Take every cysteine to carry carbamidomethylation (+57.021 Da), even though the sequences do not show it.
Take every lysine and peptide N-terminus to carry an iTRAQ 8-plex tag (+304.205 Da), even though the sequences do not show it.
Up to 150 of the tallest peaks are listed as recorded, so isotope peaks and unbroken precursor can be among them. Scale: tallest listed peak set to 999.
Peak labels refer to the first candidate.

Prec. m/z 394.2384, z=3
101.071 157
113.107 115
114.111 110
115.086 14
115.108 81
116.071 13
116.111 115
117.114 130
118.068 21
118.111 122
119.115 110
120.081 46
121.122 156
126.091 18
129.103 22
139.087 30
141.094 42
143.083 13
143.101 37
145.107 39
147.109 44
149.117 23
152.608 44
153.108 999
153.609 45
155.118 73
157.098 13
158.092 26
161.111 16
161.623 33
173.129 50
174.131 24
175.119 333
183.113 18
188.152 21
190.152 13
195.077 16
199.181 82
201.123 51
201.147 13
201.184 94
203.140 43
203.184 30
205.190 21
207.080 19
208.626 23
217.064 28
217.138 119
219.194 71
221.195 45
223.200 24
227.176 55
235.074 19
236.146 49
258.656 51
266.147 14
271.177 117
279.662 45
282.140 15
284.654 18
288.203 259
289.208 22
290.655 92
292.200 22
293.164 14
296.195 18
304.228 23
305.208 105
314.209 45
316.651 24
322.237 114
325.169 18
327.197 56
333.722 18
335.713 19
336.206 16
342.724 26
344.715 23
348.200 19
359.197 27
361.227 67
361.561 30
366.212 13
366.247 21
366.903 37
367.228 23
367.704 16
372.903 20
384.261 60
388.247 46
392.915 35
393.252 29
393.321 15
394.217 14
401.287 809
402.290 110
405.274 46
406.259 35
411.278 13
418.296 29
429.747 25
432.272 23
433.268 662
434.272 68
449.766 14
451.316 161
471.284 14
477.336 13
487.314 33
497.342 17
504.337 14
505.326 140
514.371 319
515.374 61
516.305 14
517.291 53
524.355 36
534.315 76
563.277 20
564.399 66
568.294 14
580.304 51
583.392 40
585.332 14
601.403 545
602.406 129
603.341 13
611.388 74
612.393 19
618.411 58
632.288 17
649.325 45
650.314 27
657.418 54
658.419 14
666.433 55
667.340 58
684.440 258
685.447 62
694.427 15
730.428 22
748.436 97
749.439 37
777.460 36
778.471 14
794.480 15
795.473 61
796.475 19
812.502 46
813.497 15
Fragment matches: 175.119 y1 +R, 288.203 y2 +L, 401.287 y3 +L, 201.147 y3++, 514.371 y4 +L, 601.403 y5 +S, 748.436 y6 +M[Oxidation], 433.268 b1 +Q, 580.304 b2 +M[Oxidation], 667.340 b3 +S, 158.092 y1-NH3, 271.177 y2-NH3, 384.261 y3-NH3, 497.342 y4-NH3, 583.392 y5-H2O, 292.200 y5-H2O++, 684.440 y6-CH4SO, 730.428 y6-H2O, 366.212 y6-NH3++, 516.305 b2-CH4SO, 563.277 b2-NH3, 603.341 b3-CH4SO, 649.325 b3-H2O, 650.314 b3-NH3, 405.274 a1, 372.903 precursor-CH4SO+++, 173.129 internal SL-CO, 183.113 internal SL-H2O, 199.181 internal LL-CO, 201.123 internal SL, 207.080 internal M[Oxidation]S-CO, 217.064 internal M[Oxidation]S-H2O, 227.176 internal LL, 235.074 internal M[Oxidation]S, 296.195 internal SLL-H2O, 314.209 internal SLL, 101.071 Imm-Q, 113.107 reporter, 114.111 reporter, 115.108 reporter, 116.111 reporter, 117.114 reporter, 118.111 reporter, 119.115 reporter, 121.122 reporter, 289.208 y2 M+1, 402.290 y3 M+1, 434.272 b1 M+1, 515.374 y4 M+1, 602.406 y5 M+1, 685.447 y6-CH4SO M+1, 749.439 y6 M+1
Candidates, best first:
1. QM[Oxidation]SLLLR, confident
Mods: oxidation on M2 | Chemical formula: C44[13C]7H93N14[15N]O14S | Calculated monoisotopic mass: 1179.6952 Da | Mass error: -1.6 ppm | Explained intensity: 56% | Bonds covered: 6 of 6 | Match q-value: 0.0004

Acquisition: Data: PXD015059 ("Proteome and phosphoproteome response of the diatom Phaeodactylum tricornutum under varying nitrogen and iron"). The sample was prepared from Phaeodactylum tricornutum. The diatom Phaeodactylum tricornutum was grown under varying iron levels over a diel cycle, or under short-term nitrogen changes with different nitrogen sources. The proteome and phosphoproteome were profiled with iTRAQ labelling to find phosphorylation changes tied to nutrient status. Proteins were digested with trypsin. The data come from LTQ Orbitrap Velos.